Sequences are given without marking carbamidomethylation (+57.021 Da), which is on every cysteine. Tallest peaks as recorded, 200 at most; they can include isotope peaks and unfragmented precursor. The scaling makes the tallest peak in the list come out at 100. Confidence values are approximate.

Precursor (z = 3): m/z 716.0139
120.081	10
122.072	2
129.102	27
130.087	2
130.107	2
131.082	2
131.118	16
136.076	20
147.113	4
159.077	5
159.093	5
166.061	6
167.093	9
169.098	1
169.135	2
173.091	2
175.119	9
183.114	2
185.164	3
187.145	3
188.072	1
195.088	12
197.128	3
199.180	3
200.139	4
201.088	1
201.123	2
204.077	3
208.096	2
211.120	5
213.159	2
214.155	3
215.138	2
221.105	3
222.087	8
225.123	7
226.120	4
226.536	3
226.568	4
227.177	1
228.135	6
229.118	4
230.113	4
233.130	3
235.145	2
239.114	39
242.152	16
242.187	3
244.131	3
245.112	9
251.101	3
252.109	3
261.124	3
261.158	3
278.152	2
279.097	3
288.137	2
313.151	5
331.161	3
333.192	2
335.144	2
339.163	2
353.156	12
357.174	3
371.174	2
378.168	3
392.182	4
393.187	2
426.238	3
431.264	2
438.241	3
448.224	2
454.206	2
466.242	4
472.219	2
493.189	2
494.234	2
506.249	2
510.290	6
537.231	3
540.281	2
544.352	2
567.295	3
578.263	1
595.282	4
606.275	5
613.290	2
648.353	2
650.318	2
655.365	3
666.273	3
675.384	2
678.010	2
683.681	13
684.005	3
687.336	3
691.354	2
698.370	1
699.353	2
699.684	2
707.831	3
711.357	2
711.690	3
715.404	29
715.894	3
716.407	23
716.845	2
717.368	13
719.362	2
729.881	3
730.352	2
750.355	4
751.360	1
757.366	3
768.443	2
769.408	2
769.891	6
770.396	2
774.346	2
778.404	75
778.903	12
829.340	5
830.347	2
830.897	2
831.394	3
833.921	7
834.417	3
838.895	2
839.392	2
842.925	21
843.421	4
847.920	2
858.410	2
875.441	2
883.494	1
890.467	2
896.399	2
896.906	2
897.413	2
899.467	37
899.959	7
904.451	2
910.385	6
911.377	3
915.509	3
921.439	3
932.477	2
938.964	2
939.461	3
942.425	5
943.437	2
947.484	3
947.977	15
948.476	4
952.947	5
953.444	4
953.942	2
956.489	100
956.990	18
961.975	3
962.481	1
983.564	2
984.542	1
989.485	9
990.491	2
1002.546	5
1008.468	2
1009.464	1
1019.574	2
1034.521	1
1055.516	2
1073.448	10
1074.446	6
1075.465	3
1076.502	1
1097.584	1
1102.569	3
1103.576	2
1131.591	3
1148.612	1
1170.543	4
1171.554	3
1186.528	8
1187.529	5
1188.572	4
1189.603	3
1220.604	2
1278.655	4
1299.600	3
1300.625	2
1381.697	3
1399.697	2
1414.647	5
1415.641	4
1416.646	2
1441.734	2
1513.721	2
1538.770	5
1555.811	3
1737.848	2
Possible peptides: {"LQLDYVDILYCHRPDPE": 0.90}
PTMs: only the fixed ones
Chemical formula: C96H144N24O30S
Monoisotopic mass: 2145.0201 Da
Precursor error: -0.1 ppm
Matched intensity: 14%
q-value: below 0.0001
Protein: Oxidoreductase, aryl-alcohol dehydrogenase like protein (Ferpe_1012, H9UC78)
Protein positions: 109-125
Precursor neutral mass: 2145.020 Da
Stretches of unproven order: L1-Q2, R13-D15, P16-E17
Fragment matches: 136.076 immonium Y, 214.155 a2, 225.123 b2-NH3, 242.152 b2, 245.112 y2, 537.231 y8 2+, 595.282 y5-H2O, 613.290 y5, 650.318 y10 2+, 707.831 y11 2+, 750.355 y6, 751.360 y6 isotope, 757.366 y12 2+, 838.895 y13 2+, 839.392 y13 2+ isotope, 896.399 y14 2+, 896.906 y14 2+ isotope, 897.413 y14 2+ 2nd isotope, 910.385 y7, 952.947 y15 2+, 953.444 y15 2+ isotope, 953.942 y15 2+ 2nd isotope, 1008.468 y16-NH3 2+, 1073.448 y8, 1074.446 y8 isotope, 1186.528 y9, 1187.529 y9 isotope, 1299.600 y10, 1414.647 y11, 1415.641 y11 isotope, 1416.646 y11 2nd isotope, 1513.721 y12

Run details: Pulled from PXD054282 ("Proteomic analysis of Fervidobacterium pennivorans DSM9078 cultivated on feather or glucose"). Source species: Fervidobacterium pennivorans DSM 9078. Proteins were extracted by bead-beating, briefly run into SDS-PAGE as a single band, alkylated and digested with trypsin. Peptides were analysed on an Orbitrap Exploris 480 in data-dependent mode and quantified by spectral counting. Recorded for this sample: strain: DSM 9078; genome: CP003260. Enzyme: trypsin. Spectrometer: Orbitrap Exploris 480.